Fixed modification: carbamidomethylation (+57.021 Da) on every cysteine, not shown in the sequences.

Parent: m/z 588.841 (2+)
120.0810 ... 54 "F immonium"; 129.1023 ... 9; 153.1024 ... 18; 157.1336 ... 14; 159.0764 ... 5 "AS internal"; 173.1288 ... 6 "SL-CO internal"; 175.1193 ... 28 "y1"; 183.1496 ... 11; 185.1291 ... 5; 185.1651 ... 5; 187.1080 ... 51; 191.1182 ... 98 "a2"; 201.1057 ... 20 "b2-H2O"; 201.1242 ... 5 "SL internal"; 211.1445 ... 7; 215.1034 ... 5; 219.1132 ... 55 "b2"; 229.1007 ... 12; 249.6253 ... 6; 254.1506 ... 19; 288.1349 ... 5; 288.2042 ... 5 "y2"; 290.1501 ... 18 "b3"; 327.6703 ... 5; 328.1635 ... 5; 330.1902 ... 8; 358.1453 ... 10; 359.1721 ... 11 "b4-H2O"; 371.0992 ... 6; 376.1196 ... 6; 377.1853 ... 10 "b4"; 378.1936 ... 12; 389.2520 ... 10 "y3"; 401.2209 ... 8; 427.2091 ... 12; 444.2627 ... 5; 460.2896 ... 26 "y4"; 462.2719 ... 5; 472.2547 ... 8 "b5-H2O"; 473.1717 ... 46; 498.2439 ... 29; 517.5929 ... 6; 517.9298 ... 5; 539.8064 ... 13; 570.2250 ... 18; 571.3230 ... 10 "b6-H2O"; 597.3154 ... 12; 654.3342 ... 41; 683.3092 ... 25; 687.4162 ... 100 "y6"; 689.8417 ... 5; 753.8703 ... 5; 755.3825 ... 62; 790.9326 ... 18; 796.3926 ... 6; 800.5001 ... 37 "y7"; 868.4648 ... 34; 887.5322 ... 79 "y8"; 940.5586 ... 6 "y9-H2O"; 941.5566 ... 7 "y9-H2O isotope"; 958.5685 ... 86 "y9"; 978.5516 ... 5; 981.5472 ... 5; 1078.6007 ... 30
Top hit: AFASLVQATLR
Confidence: secure
Monoisotopic mass: 1175.6663 Da | Intensity explained: 53% | Backbone bonds with an ion: 8 of 10 | Protein: NAD-specific glutamate dehydrogenase (gdh, O53203) | Location: 742-752 | Taxon: Mycobacterium tuberculosis | Residues the ladder does not order: A1-F2, V6-Q7
Another precursor seems to contribute: DVPMEDPILTGVAHDR [z=3] - 215.1034 [b2], 427.2091 [y3], 498.2439 [y4], 597.3154 [y5], 654.3342 [y6], 755.3825 [y7], 868.4648 [y8], 981.5472 [y9], 1078.6007 [y10]

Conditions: Sampled organism(s): Mycobacterium tuberculosis H37Rv. Digestion was done with trypsin. Spectrometer: Orbitrap Eclipse.